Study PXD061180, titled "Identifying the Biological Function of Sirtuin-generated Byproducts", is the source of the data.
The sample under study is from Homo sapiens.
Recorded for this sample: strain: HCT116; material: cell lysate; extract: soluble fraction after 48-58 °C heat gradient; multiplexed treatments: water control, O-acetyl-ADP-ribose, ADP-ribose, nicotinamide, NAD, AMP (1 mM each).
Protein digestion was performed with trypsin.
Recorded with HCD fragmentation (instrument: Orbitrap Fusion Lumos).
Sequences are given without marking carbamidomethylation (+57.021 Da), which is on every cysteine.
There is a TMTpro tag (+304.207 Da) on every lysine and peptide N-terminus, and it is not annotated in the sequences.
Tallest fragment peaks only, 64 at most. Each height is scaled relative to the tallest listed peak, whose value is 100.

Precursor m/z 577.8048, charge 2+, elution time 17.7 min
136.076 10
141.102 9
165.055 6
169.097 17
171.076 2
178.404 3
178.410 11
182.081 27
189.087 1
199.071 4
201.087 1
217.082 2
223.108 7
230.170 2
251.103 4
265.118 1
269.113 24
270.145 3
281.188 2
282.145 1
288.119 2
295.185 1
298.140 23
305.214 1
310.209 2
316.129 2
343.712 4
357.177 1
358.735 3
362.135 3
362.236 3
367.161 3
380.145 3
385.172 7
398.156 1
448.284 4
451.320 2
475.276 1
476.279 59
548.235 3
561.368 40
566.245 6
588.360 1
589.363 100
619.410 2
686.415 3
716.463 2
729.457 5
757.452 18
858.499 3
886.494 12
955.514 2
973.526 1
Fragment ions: 136.076 is immonium Y, 141.102 is internal-PA-CO, 169.097 is internal-PA, 182.081 is y1, 189.087 is internal-ES-CO, 199.071 is internal-ES-H2O, 201.087 is internal-AE, 217.082 is internal-ES, 251.103 is y2-H2O, 269.113 is y2, 288.119 is internal-AES, 298.140 is internal-PAE, 305.214 is tag ion, 362.236 is b1, 380.145 is y3-H2O, 385.172 is internal-PAES, 398.156 is y3, 448.284 is a2, 476.279 is b2, 548.235 is y5-H2O, 561.368 is a3, 566.245 is y5, 589.363 is b3, 686.415 is b4, 729.457 is a5, 757.452 is b5, 858.499 is a6, 886.494 is b6, 955.514 is b7-H2O, 973.526 is b7
Plausible peptides: {"GNIPAESY": "confident, 99%"}
PTMs: only the fixed ones
Chemical formula: C45[13C]7H80N10[15N]2O17
Mass error: +0.9 ppm
Matched intensity: 86%
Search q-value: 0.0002
From protein: 26S proteasome non-ATPase regulatory subunit 8 (PSMD8, P48556)
Protein positions: 249-256
Protein's organism: Homo sapiens
Termini: one end was not made by the enzyme
Order taken from the database: none